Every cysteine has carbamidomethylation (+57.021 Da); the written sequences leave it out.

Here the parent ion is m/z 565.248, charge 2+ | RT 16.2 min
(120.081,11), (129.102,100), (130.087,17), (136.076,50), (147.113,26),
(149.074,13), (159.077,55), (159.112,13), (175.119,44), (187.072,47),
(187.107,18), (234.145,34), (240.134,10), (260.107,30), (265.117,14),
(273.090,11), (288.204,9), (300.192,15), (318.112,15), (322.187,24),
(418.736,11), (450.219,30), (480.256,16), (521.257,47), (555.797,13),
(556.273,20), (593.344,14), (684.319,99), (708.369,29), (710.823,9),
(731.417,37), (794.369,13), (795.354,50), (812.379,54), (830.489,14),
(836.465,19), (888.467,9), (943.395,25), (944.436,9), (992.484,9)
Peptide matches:
1. DAMQYASESK | high
Molecular formula: C46H72N12O19S | Calculated monoisotopic mass: 1128.4757 Da | Share of listed intensity explained: 62% | Protein match: Clathrin heavy chain 1 (CLTC, Q00610) | Position in protein: 1536-1545 | Species: Homo sapiens | Order not shown by the fragments: D1-A2, S7-E8
Fragment ions:
y1-18 129.102
y6 684.319
a2 159.077
y7 812.379
y7-17 795.354
imm(Y) 136.076
y5 521.257
b2 187.072
y2 234.145
internal-MQ 260.107
y4 450.219
y1 147.113
y1-17 130.087
b3 318.112
y7-18 794.369

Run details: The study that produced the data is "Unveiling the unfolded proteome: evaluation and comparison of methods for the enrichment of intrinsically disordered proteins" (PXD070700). The origin of the sample is Homo sapiens. Experimental condition: strain: MDA-MB-231; material: cells; health: breast adenocarcinoma; medium: DMEM with 10% fetal bovine serum. Enzyme used for proteolysis: trypsin. Instrument: Orbitrap Exploris 240; fragmentation: HCD.